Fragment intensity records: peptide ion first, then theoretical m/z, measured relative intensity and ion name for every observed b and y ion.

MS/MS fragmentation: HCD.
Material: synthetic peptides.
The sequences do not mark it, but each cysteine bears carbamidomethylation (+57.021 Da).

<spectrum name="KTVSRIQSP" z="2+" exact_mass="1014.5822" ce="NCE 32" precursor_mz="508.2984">
<Mz>116.071 203.103 230.150 329.218 343.221 407.251 444.245 444.251 450.767 572.352 600.346 685.436 687.378 786.447 813.494 887.495 900.526</Mz>
<int>34 26 8 3 1 9 3 3 31 2 5 5 29 62 16 100 9</int>
<ann>"y(1)" "y(2)" "b(2)" "b(3)" "b(6)++" "b(7)++" "y(4)" "y(8)++" "b(8)++" "b(5)" "y(5)" "b(6)" "y(6)" "y(7)" "b(7)" "y(8)" "b(8)"</ann>
</spectrum>

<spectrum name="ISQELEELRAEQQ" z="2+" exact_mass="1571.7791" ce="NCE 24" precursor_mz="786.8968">
<Mz>147.076 201.123 275.135 329.182 404.178 458.225 475.215 549.793 558.288 571.309 585.312 622.810 631.316 649.833 686.839 700.351 713.862 730.355 744.400 829.394 873.442 942.478 1002.485 1098.579 1115.569 1169.616 1244.612 1298.659 1372.670 1426.717 1459.702</Mz>
<int>57 12 54 12 9 74 21 5 3 31 4 1 75 12 34 20 35 15 47 20 55 13 100 46 62 22 42 62 6 34 9</int>
<ann>"y(1)" "b(2)" "y(2)" "b(3)" "y(3)" "b(4)" "y(4)" "b(9)++" "y(9)++" "b(5)" "b(10)++" "y(10)++" "y(5)" "b(11)++" "y(11)++" "b(6)" "b(12)++" "y(12)++" "y(6)" "b(7)" "y(7)" "b(8)" "y(8)" "b(9)" "y(9)" "b(10)" "y(10)" "b(11)" "y(11)" "b(12)" "y(12)"</ann>
</spectrum>

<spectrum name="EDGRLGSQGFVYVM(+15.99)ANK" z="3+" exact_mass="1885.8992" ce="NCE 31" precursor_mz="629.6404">
<Mz>147.113 245.077 261.156 289.652 332.193 371.184 420.718 450.712 458.199 479.228 524.246 573.781 578.297 628.305 715.337 741.360 778.364 821.922 840.428 843.396 879.436 900.417 987.497 1044.518 1047.485 1146.554</Mz>
<int>11 2 12 1 15 13 4 7 2 30 5 2 42 2 8 100 5 6 47 12 2 55 8 11 34 14</int>
<ann>"y(1)" "b(2)" "y(2)" "y(5)++" "y(3)" "y(6)++" "y(7)++" "b(9)++" "b(4)" "y(4)" "b(10)++" "b(11)++" "y(5)" "b(6)" "b(7)" "y(6)" "b(14)++" "y(15)++" "y(7)" "b(8)" "y(16)++" "b(9)" "y(8)" "y(9)" "b(10)" "b(11)"</ann>
</spectrum>

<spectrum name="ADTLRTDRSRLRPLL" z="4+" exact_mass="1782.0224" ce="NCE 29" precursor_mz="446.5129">
<Mz>132.102 187.071 245.186 288.119 337.558 342.239 375.900 391.543 409.582 427.782 461.616 465.244 481.271 498.340 499.311 505.833 532.993 551.317 571.336 611.424 773.379</Mz>
<int>17 24 2 2 64 4 2 11 6 8 5 3 8 2 10 18 72 30 100 4 13</int>
<ann>"y(1)" "b(2)" "y(2)" "b(3)" "y(8)+++" "y(3)" "y(9)+++" "b(10)+++" "y(10)+++" "y(7)++" "y(11)+++" "b(8)++" "b(12)+++" "y(4)" "y(12)+++" "y(8)++" "y(13)+++" "b(14)+++" "y(14)+++" "y(5)" "b(7)"</ann>
</spectrum>

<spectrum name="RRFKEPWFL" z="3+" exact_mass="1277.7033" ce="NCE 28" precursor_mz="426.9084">
<Mz>132.102 279.170 294.690 359.211 407.738 410.224 460.278 500.777 574.312 717.415</Mz>
<int>35 19 3 20 9 2 1 100 95 2</int>
<ann>"y(1)" "y(2)" "b(4)++" "b(5)++" "b(6)++" "y(6)++" "b(3)" "b(7)++" "b(8)++" "b(5)"</ann>
</spectrum>

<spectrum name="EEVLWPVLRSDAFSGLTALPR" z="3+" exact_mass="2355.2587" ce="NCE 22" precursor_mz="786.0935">
<Mz>175.119 259.092 272.172 335.716 358.161 385.256 407.743 456.293 471.245 481.277 557.341 561.819 605.335 657.324 662.848 670.425 695.875 698.367 727.446 752.418 754.377 771.901 801.952 814.478 843.928 850.478 900.470 943.518 950.994 961.547 986.512 1000.060 1032.584 1043.054 1049.594 1234.643 1395.727</Mz>
<int>1 10 3 1 16 2 1 4 12 1 7 1 1 13 1 1 3 1 5 2 1 1 2 5 1 100 1 30 1 1 1 13 1 1 5 1 1</int>
<ann>"y(1)" "b(2)" "y(2)" "y(6)++" "b(3)" "y(3)" "y(8)++" "y(4)" "b(4)" "y(9)++" "y(5)" "b(9)++" "b(10)++" "b(5)" "b(11)++" "y(6)" "y(13)++" "b(12)++" "y(7)" "y(14)++" "b(6)" "b(13)++" "y(15)++" "y(8)" "b(15)++" "y(16)++" "b(16)++" "y(17)++" "b(17)++" "y(9)" "b(18)++" "y(18)++" "y(10)" "b(19)++" "y(19)++" "y(12)" "b(12)"</ann>
</spectrum>